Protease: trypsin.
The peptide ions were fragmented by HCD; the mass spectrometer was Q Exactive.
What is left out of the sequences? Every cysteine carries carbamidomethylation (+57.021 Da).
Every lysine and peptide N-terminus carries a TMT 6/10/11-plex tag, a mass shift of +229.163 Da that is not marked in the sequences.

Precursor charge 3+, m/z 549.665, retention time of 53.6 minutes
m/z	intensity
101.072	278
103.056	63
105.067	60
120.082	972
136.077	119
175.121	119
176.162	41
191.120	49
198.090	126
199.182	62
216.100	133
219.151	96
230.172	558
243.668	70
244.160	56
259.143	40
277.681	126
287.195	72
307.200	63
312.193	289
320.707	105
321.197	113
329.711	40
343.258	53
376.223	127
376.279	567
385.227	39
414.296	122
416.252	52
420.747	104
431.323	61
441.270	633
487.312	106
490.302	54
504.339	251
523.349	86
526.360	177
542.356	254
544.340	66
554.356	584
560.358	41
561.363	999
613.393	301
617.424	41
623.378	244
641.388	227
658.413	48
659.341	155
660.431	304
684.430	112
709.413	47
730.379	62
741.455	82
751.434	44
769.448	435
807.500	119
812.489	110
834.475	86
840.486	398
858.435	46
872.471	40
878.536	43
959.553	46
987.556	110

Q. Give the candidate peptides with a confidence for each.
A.
  GPGLSQAFVGQK - near certain

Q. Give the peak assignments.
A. y3 at 561.36; imm F at 120.08; b3 at 441.27; b4 at 554.36; y1 at 376.28; whole tag at 230.17; b6 at 769.45; b7 at 840.49; y4 at 660.43; a5 at 613.39; imm Q at 101.07; y2 at 504.34; b5-H2O at 623.38; b5 at 641.39; a4 at 526.36; internal SQ at 216.10; internal SQ-H2O at 198.09; y5 at 807.50; a7 at 812.49; b8 at 987.56; y2-NH3 at 487.31; a6 at 741.46; b1 at 287.20; y3-NH3 at 544.34; y2-NH3²⁺ at 244.16; b6-H2O at 751.43; y6 at 878.54

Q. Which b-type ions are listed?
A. b1, b3, b4, b5, b6, b7 and b8.